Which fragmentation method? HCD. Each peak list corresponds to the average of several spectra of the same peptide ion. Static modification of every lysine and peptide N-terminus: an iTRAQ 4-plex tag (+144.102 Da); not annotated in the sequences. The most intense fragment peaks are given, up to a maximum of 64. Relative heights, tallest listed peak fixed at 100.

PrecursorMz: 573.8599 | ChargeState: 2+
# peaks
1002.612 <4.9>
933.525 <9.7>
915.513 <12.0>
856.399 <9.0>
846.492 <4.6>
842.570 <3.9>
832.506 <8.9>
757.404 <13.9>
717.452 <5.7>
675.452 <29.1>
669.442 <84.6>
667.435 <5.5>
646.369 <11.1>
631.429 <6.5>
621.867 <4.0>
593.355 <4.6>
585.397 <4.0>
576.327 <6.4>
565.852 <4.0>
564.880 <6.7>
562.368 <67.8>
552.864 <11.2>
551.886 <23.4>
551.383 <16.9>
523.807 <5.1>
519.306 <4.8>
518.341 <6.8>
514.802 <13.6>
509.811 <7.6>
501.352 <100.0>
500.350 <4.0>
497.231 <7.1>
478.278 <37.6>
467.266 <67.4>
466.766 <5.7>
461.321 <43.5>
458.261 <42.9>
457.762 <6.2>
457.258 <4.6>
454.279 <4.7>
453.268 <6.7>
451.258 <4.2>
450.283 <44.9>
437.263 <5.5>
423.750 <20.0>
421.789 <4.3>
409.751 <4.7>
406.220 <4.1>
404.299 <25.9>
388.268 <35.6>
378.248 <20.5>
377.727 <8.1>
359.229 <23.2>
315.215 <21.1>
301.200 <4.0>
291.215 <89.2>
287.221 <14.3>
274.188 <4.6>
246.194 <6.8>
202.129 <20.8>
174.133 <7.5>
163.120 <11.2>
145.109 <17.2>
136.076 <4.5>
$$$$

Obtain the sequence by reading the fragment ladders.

With m/z 573.8599 and charge 2+, the precursor has a neutral mass of 1145.705 Da.

y series, reading in from the C-terminus, initial value water plus a proton (19.018):
y1 291.215: +272.197 = K(+144.10)
y2 404.299: +113.084 = L/I
y3 501.352: +97.053 = P
y5 669.442: +168.090 = perhaps A + P (order unknown)
y6 832.506: +163.064 = Y
How far from the last y ion to MH+? 314.21 = perhaps A + V, or G + L/I, after taking off the terminal +144.10 (order unknown)

With a proton (1.007) as the starting point, the b ladder from the N-terminus reads:
b1 202.129: +201.122 = G with the terminal +144.10
b2 315.215: +113.086 = L/I
b3 478.278: +163.063 = Y
b5 646.369: +168.091 = perhaps A + P (order unknown)
MH+ minus water minus the last b ion: 482.33 = an open gap

Sequence with mass gaps: GLY[168.091]PLK. L = Leu or Ile.

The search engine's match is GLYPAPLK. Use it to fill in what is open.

Gap 168.091 -> PA (168.090)
Peptide mass: 1145.705 Da (calculated).

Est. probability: 0.99
Fragment annotation:
m/z 291.215: y1 +K
m/z 404.299: y2 +L
m/z 501.352: y3 +P
m/z 669.442: y5 +PA
m/z 832.506: y6 +Y
m/z 202.129: b1 +G
m/z 315.215: b2 +L
m/z 478.278: b3 +Y
m/z 646.369: b5 +PA
m/z 274.188: y1-NH3
m/z 287.221: a2
m/z 450.283: a3
m/z 136.076: Imm-Y
m/z 145.109: tag ion